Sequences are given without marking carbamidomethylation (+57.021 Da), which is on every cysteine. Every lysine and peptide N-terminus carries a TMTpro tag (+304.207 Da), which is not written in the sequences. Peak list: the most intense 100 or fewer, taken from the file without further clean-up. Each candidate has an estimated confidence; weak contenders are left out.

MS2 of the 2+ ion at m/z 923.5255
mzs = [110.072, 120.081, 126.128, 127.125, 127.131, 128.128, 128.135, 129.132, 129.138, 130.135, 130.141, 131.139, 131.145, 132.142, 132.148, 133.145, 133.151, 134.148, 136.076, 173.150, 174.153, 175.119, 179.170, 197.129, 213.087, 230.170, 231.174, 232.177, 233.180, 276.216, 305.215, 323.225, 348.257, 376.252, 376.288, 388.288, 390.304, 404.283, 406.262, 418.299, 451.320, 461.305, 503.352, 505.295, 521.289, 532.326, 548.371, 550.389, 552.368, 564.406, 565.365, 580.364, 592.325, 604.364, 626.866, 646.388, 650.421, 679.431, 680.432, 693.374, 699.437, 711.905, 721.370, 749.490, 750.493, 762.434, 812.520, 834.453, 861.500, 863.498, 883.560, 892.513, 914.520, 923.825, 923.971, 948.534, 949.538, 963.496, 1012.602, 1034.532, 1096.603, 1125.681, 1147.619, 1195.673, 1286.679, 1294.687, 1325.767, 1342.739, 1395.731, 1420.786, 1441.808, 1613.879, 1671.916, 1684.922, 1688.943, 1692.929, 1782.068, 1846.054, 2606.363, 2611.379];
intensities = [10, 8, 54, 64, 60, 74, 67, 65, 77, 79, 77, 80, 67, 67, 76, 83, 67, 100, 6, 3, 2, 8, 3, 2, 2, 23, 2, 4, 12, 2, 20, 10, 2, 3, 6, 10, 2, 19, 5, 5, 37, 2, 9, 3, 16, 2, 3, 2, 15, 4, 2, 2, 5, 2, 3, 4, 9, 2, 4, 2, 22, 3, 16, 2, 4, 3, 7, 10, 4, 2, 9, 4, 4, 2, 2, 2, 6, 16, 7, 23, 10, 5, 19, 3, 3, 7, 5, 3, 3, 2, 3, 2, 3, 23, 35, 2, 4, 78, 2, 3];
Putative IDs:
* TDAEIEAIFTK	confident
Modified residues: only the fixed ones | Elemental formula: C71[13C]14H138N14[15N]4O26 | Calculated mass: 1845.0381 Da | Precursor mass error: -0.9 ppm | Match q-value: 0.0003 | Protein's organism: Python bivittatus | Precursor neutral mass: 1845.036 Da
Peak assignments:
- 120.081: immonium F
- 126.128: tag reporter
- 127.125: tag reporter
- 127.131: tag reporter
- 128.128: tag reporter
- 128.135: tag reporter
- 129.132: tag reporter
- 129.138: tag reporter
- 130.135: tag reporter
- 130.141: tag reporter
- 131.139: tag reporter
- 131.145: tag reporter
- 132.142: tag reporter
- 132.148: tag reporter
- 133.145: tag reporter
- 133.151: tag reporter
- 134.148: tag reporter
- 305.215: intact tag
- 406.262: b1
- 451.320: y1
- 521.289: b2
- 552.368: y2
- 592.325: b3
- 693.374: a4
- 699.437: y3
- 721.370: b4
- 812.520: y4
- 834.453: b5
- 883.560: y5
- 914.520: precursor-18^2+
- 963.496: b6
- 1012.602: y6
- 1034.532: b7
- 1125.681: y7
- 1147.619: b8
- 1294.687: b9
- 1325.767: y9
- 1395.731: b10
- 1846.054: precursor

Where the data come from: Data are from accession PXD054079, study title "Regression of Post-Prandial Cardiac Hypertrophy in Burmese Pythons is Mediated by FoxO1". Species: Python bivittatus. The sample: material: heart ventricle tissue; mixed: pooled feeding timepoints (TMT multiplex). Peptides were produced with trypsin as the protease. Measured on Q Exactive HF-X. Fragment m/z values are singly charged equivalents where a charge could be assigned, and as recorded otherwise.